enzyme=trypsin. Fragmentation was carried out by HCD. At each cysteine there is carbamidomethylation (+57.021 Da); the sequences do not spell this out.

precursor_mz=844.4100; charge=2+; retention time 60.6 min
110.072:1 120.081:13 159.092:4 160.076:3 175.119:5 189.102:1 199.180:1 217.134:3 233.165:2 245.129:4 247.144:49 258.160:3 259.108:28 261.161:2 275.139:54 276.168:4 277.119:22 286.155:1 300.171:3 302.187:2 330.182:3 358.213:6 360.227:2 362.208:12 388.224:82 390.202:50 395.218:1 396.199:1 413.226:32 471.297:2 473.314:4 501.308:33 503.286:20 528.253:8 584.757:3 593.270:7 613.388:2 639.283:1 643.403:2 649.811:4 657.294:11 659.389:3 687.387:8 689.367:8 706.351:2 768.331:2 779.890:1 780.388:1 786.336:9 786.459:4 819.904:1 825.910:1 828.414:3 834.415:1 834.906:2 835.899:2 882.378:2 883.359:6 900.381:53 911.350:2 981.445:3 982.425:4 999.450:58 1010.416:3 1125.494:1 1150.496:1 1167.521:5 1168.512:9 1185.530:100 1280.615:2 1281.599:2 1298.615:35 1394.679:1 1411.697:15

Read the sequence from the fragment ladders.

The precursor is at m/z 844.4100, its charge is 2+, and its neutral mass is 1686.805 Da.

y series, C-terminal end first, starting from the mass of water plus a proton (19.018):
y1 175.119: +156.101 = R
y2 276.168: +101.049 = T
y3 413.226: +137.058 = H
y4 528.253: +115.027 = D
y5 657.294: +129.041 = E
y6 786.336: +129.042 = E
y7 900.381: +114.045 = N
y8 999.450: +99.069 = V
y9 1185.530: +186.080 = W
y10 1298.615: +113.085 = L/I
y11 1411.697: +113.082 = L/I
The last y ion falls 276.12 short of MH+, which corresponds to a mass that would fit E + F

b series read N-terminus first; origin at a proton (1.007):
b2 277.119: +276.112 = a mass that would fit E + F
b3 390.202: +113.083 = L/I
b4 503.286: +113.084 = L/I
b5 689.367: +186.081 = W

Result: (276.112 Da)LLWVNEEDHTR, incomplete where a mass is shown. L is written for L/I.

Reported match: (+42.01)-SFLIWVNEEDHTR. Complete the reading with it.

276.112: (+42.01)-SF, 276.111 by calculation
Whole peptide: calculated 1686.800 Da, measured 1686.805.

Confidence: 0.99
Fragment ions: 1185.530 -> y9 | 999.450 -> y8 | 900.381 -> y7 | 390.202 -> b3 | 1298.615 -> y10 | 413.226 -> y3 | 259.108 -> b2-H2O | 277.119 -> b2 | 503.286 -> b4 | 1411.697 -> y11 | 120.081 -> imm. F | 362.208 -> a3 | 657.294 -> y5 | 1168.512 -> y9-NH3 | 786.336 -> y6 | 528.253 -> y4 | 689.367 -> b5 | 593.270 -> y9^2+ | 883.359 -> y7-NH3 | 175.119 -> y1 | 1167.521 -> y9-H2O | 982.425 -> y8-NH3 | 276.168 -> y2 | 649.811 -> y10^2+ | 159.092 -> imm. W | 258.160 -> int. WV-CO | 300.171 -> int. IW | 584.757 -> y9-NH3^2+ | 981.445 -> y8-H2O | 1281.599 -> y10-NH3 | 835.899 -> prec-NH3^2+ | 882.378 -> y7-H2O | 1280.615 -> y10-H2O | 261.161 -> int. FL | 768.331 -> y6-H2O | 706.351 -> y11^2+ | 233.165 -> int. FL-CO | 1394.679 -> y11-NH3 | 395.218 -> y3-H2O | 110.072 -> imm. H | 780.388 -> y12^2+ 13C | 779.890 -> y12^2+ | 639.283 -> y5-H2O | 396.199 -> y3-NH3 | 286.155 -> int. WV